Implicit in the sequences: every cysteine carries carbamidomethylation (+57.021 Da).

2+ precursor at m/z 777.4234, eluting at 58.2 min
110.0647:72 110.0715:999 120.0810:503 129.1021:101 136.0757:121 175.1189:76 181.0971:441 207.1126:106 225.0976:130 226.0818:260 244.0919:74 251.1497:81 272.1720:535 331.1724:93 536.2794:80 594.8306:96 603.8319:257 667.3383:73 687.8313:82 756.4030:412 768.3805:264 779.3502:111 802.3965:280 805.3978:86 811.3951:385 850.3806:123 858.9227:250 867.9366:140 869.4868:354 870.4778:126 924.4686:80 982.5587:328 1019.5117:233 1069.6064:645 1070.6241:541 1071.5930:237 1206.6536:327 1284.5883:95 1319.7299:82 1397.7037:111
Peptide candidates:
1) SFLHSLIIQNEPR (confidence 99%)
Mods: none
Elemental formula: C70H112N20O20
Monoisotopic mass: 1552.8362 Da
Matched intensity: 56%
Bond coverage: 8 of 12
Protein match: F-box only protein 4 (FBXO4, Q9UKT5)
Protein positions: 166-178
Precursor neutral mass: 1552.832 Da
Residues the ladder does not order: S1-F2, I8-E11
Interpreted peaks: imm. H (110.0715), y9+ (1069.6064), y2+ (272.1720), imm. F (120.0810), y6+ (756.4030), y7+ (869.4868), y8+ (982.5587), y10+ (1206.6536), internal-NE-H2O (226.0818), y10++ (603.8319), internal-HS (225.0976), a2+ (207.1126), y10-H2O++ (594.8306), y11+ (1319.7299), internal-LH (251.1497), y1+ (175.1189), internal-NE (244.0919)

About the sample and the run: Sampled organism(s): Homo sapiens. Fragment ions were generated by HCD.